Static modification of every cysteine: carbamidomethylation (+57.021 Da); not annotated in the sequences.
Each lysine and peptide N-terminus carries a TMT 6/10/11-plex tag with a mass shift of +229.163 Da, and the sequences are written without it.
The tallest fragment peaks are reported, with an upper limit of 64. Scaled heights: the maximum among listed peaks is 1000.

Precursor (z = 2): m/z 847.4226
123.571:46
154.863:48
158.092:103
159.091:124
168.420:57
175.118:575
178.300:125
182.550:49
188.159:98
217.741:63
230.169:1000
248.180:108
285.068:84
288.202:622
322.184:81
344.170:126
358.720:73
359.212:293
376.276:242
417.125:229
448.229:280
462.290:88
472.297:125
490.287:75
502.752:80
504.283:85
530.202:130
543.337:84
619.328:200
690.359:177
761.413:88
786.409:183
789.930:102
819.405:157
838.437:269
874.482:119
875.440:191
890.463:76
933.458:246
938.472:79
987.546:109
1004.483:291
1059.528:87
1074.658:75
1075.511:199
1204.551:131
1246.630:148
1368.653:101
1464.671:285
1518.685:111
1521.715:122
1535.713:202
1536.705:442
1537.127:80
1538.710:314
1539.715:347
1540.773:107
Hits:
1) PYEAENAIESWR, 99%
Chemical formula: C73[13C]4H113N18[15N]O24 | Monoisotopic mass: 1692.8310 Da | Precursor mass error: -0.2 ppm | Cleavages seen: 8 of 11 | Protein match: F-actin-capping protein subunit alpha-2 (Capza2, P47754) | Protein's organism: Mus musculus | Order not shown by the fragments: P1-Y2, I8-E9, S10-W11
Identified fragments:
- 175.118: y1
- 448.229: y3
- 875.440: y7
- 1075.511: y9
- 1204.551: y10
- 490.287: b2
- 619.328: b3
- 690.359: b4
- 819.405: b5
- 933.458: b6
- 1004.483: b7
- 1246.630: b9
- 158.092: y1-NH3
- 344.170: y2-NH3
- 462.290: a2
- 159.091: imm(W)
- 230.169: tag ion

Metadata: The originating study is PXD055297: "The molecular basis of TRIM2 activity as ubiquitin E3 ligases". Species listed for the study: Homo sapiens and Mus musculus. Experimental condition: method: TMT isobaric labelling, high pH reversed-phase fractionation, nanoLC-MS/MS DDA; fraction: fraction 7. Proteins were cut into peptides with trypsin. Spectra were acquired by HCD fragmentation.